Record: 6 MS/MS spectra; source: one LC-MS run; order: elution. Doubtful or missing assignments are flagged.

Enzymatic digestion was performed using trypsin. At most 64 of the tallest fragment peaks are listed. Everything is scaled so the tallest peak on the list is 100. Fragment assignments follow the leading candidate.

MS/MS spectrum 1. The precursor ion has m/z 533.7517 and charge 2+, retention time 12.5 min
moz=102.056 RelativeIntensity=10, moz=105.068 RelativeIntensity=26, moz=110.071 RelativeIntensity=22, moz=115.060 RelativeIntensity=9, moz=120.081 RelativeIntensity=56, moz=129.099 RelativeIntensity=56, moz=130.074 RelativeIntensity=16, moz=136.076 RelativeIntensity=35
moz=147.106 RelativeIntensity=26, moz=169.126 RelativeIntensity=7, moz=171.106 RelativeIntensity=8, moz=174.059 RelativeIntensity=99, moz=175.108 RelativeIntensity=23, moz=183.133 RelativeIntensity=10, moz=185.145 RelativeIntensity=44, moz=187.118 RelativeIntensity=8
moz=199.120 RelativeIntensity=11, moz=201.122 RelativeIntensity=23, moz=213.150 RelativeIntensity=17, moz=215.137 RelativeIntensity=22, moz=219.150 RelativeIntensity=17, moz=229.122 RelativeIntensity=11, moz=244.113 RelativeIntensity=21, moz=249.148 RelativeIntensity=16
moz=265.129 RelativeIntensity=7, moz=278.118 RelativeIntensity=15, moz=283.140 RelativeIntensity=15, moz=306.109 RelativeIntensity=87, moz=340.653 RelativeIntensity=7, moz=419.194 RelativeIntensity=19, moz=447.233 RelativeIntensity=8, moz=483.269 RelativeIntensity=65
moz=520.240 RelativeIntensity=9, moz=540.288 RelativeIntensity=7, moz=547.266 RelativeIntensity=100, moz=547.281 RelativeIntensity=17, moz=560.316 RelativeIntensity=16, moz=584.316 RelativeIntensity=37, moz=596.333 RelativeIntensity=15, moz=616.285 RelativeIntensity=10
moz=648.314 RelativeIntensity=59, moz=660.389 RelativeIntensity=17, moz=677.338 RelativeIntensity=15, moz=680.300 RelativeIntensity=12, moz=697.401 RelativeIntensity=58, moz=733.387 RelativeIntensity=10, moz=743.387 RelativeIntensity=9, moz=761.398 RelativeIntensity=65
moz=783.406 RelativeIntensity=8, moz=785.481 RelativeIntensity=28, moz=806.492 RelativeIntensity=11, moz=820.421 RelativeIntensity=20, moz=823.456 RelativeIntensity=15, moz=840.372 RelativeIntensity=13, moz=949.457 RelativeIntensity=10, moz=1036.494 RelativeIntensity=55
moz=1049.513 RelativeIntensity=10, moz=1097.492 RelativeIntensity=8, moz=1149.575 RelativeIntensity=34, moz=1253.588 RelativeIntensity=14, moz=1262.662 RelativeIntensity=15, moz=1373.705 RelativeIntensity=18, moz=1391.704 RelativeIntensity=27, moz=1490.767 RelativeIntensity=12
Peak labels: 547.266 -> y5+, 648.314 -> y6+, 761.398 -> y7+, 306.109 -> b2+, 419.194 -> b3+, 520.240 -> b4+, 483.269 -> y5-CH4SO+, 584.316 -> y6-CH4SO+, 697.401 -> y7-CH4SO+, 743.387 -> y7-H2O+
Proposed peptide: SW(diox)LTPM(ox)GAR - very low, 35%
Measured neutral mass: 1065.489 Da

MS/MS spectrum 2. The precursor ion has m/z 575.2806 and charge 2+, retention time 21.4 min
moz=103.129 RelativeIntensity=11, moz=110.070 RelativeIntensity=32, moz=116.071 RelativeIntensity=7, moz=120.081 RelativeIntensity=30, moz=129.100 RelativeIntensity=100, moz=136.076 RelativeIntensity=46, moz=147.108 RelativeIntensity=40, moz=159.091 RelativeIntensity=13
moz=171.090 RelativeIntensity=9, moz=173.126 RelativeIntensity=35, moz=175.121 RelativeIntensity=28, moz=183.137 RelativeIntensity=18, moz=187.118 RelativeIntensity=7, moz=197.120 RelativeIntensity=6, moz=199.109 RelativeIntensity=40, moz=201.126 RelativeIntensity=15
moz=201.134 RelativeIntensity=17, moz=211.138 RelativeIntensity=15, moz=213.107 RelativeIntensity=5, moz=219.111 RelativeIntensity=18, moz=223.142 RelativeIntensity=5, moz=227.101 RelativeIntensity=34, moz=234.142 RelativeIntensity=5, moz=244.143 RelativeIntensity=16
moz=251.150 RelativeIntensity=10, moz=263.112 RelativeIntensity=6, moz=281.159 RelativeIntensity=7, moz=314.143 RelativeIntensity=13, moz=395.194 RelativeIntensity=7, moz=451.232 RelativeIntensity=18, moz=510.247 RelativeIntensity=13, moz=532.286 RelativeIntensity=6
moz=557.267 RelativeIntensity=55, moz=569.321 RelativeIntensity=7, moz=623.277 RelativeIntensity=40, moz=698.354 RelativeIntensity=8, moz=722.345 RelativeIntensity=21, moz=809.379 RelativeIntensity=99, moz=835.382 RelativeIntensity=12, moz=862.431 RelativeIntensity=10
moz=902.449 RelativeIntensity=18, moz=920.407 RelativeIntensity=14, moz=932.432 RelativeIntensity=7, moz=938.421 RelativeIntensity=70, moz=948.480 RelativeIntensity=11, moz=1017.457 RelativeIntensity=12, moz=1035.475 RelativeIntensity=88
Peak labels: 175.121 -> y1+, 451.232 -> y3+, 623.277 -> y5+, 722.345 -> y6+, 809.379 -> y7+, 938.421 -> y8+, 1035.475 -> y9+, 920.407 -> y8-H2O+, 1017.457 -> y9-H2O+, 120.081 -> imm F
Proposed peptide: IPESVGDFER selected as M+1 - high, 90%
Formula: C50H77N13O18; Calculated monoisotopic mass: 1147.5510 Da; Bonds covered: 7 of 9; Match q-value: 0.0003; Measured neutral mass: 1148.547 Da (M+1 peak); Stretches of unproven order: G6-D7, F8-E9

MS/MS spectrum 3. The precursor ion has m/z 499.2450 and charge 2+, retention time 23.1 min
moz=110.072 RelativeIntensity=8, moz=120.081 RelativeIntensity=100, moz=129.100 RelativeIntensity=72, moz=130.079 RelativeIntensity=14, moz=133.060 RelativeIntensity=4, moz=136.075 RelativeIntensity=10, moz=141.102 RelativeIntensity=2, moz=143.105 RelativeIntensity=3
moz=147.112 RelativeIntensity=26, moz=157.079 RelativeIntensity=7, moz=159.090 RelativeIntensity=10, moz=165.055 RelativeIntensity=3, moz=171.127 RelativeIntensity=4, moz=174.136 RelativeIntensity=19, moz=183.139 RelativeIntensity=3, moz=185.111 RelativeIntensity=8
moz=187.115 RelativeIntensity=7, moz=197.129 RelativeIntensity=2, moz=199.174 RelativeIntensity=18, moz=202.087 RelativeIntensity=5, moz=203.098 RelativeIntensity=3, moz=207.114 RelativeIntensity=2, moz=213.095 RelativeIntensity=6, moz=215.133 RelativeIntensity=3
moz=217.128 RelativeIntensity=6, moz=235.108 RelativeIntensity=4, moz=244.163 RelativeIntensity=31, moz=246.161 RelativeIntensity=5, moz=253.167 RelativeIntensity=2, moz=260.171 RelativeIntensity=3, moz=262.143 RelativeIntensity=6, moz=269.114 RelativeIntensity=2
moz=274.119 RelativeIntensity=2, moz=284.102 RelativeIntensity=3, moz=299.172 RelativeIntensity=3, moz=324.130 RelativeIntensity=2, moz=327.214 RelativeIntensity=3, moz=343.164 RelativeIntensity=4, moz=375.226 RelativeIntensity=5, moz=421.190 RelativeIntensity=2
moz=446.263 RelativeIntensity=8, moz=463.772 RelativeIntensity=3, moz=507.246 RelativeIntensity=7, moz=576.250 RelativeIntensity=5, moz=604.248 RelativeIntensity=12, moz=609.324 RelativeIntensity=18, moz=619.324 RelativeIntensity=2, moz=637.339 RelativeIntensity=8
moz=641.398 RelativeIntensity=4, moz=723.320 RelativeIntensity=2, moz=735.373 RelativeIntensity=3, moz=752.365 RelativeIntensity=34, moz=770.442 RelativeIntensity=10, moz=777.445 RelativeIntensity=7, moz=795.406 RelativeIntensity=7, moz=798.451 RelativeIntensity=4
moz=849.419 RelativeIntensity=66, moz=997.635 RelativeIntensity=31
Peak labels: 147.112 -> y1+, 262.143 -> y2+, 375.226 -> y3+, 446.263 -> y4+, 609.324 -> y5+, 795.406 -> y6+, 604.248 -> b5-H2O+, 136.075 -> imm Y, 159.090 -> imm W
Proposed peptide: NSWYALDK selected as M+1 - very high, 99%
Formula: C46H65N11O14; Calculated monoisotopic mass: 995.4712 Da; Bonds covered: 6 of 7; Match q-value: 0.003; Measured neutral mass: 996.475 Da (M+1 peak); Stretches of unproven order: N1-S2

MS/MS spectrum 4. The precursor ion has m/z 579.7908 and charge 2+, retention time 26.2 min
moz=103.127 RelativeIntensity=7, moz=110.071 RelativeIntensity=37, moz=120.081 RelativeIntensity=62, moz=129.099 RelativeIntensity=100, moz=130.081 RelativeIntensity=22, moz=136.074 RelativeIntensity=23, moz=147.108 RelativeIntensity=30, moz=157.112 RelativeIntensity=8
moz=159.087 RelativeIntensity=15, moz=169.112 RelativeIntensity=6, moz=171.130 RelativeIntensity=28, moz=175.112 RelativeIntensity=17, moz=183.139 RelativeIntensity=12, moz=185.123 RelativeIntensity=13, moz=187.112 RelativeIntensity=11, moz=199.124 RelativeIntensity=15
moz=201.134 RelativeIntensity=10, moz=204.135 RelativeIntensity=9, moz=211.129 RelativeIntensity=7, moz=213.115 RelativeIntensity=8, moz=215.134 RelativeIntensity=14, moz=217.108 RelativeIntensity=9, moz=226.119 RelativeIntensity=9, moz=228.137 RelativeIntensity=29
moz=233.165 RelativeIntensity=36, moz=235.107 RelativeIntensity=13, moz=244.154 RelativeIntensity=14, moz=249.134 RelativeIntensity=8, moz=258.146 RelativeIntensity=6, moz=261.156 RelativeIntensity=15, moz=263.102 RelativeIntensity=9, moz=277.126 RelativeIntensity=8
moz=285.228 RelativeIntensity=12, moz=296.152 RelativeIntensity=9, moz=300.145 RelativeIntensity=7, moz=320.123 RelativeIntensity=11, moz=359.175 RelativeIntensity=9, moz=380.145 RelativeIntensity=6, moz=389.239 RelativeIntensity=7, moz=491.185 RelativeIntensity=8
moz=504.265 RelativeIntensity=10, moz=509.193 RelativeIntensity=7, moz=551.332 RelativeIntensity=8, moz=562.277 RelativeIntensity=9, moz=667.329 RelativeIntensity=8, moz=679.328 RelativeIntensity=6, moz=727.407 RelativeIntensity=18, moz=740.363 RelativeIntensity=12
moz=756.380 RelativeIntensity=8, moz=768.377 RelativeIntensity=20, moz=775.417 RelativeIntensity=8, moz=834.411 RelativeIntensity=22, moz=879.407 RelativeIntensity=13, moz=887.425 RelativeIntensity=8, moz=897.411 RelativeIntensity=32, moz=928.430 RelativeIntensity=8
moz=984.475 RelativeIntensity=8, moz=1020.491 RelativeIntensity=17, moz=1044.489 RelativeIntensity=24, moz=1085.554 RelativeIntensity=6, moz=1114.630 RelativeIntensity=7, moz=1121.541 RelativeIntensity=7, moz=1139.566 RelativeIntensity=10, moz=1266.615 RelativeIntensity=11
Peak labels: 389.239 -> y3+, 504.265 -> y4+, 667.329 -> y5+, 768.377 -> y6+, 897.411 -> y7+, 1044.489 -> y8+, 261.156 -> b2+, 258.146 -> y2-H2O+, 879.407 -> y7-H2O+, 233.165 -> a2+, 380.145 -> internal-TYD, 120.081 -> imm F, 136.074 -> imm Y
Proposed peptide: IFETYDIEK selected as M+1 - very high, 99%
Formula: C54H80N10O18; Calculated monoisotopic mass: 1156.5652 Da; Bonds covered: 6 of 8; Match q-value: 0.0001; Measured neutral mass: 1157.567 Da (M+1 peak); Stretches of unproven order: I7-K9

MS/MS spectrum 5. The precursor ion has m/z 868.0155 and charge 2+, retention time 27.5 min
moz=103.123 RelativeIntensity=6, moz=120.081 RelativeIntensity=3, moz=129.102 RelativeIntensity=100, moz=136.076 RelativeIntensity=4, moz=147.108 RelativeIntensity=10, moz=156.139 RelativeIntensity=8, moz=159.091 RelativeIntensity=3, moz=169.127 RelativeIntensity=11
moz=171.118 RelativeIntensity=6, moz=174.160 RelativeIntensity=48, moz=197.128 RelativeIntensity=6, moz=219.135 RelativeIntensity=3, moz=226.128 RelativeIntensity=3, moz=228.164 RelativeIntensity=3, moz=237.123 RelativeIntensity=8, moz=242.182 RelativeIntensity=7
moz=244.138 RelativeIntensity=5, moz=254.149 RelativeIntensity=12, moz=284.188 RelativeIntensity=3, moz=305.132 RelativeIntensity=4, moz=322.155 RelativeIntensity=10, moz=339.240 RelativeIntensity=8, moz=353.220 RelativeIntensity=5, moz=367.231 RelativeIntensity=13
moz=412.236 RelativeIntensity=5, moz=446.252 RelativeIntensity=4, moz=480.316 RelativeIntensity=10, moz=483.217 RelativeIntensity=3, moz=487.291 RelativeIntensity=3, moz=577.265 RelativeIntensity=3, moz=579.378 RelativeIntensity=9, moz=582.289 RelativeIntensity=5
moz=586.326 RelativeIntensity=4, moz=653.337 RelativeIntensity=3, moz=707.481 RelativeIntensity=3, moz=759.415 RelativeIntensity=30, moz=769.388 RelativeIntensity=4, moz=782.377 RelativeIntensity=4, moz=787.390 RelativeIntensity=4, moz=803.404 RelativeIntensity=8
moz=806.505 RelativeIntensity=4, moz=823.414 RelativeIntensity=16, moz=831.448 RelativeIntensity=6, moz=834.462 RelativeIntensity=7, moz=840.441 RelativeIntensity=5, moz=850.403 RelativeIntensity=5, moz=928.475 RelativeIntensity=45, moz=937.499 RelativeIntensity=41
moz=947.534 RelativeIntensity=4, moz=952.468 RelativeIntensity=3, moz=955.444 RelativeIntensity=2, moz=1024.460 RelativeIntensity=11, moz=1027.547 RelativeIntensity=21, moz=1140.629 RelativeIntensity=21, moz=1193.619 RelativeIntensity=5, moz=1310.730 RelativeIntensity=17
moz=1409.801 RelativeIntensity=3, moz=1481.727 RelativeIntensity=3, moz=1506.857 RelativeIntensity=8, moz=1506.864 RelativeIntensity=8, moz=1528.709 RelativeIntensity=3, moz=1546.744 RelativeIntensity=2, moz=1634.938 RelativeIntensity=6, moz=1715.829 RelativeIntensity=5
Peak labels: 928.475 -> y9+, 1027.547 -> y10+, 1140.629 -> y11+, 1310.730 -> y13+, 1409.801 -> y14+, 1506.857 -> y15+, 1634.938 -> y16+, 707.481 -> b7+, 129.102 -> y1-H2O+
Proposed peptide: VKPVGIIVPNEAAVAEK selected as M+1 - high, 85%
Formula: C79H136N20O23; Calculated monoisotopic mass: 1733.0087 Da; Bonds covered: 7 of 16; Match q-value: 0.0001; Measured neutral mass: 1734.016 Da (M+1 peak); Stretches of unproven order: G5-I6, P9-K17

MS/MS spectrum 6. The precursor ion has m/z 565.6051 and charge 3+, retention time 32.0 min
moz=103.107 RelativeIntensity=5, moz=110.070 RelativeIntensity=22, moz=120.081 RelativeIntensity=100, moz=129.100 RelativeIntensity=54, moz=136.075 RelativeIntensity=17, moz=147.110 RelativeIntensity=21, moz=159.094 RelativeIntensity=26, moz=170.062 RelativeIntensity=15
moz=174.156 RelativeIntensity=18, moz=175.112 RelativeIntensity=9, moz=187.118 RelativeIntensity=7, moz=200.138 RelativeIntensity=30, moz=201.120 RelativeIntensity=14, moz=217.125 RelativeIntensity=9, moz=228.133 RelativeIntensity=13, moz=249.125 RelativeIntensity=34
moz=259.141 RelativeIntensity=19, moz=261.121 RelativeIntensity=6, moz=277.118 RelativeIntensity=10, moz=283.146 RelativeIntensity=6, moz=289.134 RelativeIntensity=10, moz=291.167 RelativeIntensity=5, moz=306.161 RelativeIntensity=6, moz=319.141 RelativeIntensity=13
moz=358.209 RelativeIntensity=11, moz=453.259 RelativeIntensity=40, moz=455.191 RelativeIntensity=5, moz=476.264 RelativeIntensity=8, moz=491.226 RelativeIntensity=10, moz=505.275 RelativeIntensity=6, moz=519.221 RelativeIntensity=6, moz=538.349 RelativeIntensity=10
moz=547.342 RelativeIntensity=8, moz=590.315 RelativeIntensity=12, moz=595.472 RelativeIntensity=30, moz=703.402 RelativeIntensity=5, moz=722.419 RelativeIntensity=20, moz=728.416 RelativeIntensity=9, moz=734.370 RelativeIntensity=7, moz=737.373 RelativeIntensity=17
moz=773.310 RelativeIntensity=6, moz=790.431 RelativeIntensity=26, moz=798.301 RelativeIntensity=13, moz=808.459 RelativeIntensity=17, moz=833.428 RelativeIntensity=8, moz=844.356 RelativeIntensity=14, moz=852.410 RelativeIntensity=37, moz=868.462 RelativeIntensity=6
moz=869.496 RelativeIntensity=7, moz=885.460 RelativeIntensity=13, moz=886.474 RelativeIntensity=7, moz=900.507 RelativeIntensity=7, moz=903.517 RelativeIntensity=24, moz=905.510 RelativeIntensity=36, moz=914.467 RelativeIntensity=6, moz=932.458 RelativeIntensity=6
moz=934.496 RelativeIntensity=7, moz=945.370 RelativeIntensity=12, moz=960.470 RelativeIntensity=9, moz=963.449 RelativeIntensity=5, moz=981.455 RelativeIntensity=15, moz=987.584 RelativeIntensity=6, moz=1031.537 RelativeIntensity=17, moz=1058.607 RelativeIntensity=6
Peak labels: 147.110 -> y1+, 737.373 -> y6+, 277.118 -> b6++, 773.310 -> b8+, 844.356 -> b9+, 129.100 -> y1-H2O+, 833.428 -> y7-NH3+, 319.141 -> b4-H2O+, 110.070 -> imm H, 136.075 -> imm Y
Proposed peptide: AGAHTDYGALAMLM(ox)QK selected as M+1 - very low, 20% or AGAHTDYGALAM(ox)LMQK selected as M+1 - very low, 15%
Measured neutral mass: 1693.793 Da (M+1 peak)